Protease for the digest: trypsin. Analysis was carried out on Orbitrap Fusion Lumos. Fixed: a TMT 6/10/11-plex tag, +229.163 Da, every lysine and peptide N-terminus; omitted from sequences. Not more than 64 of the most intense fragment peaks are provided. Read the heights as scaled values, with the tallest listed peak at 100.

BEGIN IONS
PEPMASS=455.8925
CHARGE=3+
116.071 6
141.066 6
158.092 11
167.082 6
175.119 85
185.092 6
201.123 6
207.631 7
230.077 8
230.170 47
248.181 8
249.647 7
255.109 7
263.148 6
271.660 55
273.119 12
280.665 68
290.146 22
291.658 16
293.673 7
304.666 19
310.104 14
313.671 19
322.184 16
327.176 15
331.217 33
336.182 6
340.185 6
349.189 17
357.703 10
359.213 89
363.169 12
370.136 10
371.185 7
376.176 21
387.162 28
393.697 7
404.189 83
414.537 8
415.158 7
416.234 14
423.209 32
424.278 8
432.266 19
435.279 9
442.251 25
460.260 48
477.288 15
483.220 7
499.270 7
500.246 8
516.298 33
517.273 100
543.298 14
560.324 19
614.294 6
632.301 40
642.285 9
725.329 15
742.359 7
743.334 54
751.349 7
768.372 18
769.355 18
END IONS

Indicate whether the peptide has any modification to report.
Yes. To report: oxidation on M3.

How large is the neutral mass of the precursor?
Result 1364.656 Da; calc: (m/z − 1.00728) × 3.

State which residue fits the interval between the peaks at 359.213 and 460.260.
Between the peaks lies a gap of 101.047, matching threonine (T), for which the residue mass is 101.048.

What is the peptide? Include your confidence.
ETM[+15.9949]QNLNDR (99%)

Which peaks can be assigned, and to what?
  175.119 y1
  290.146 y2
  404.189 y3
  517.273 y4
  359.213 b1
  460.260 b2
  158.092 y1-NH3
  273.119 y2-NH3
  387.162 y3-NH3
  500.246 y4-NH3
  614.294 y5-NH3
  371.185 y6-H2O^2
  442.251 b2-H2O
  543.298 b3-CH4SO
  331.217 a1
  432.266 a2
  230.077 int ND
  230.170 cleaved tag

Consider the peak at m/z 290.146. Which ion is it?
The ion y2 gives the peak at m/z 290.146; it corresponds to the last 2 residues (DR), charge 1+.

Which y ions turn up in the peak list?
y1, y2, y3 and y4.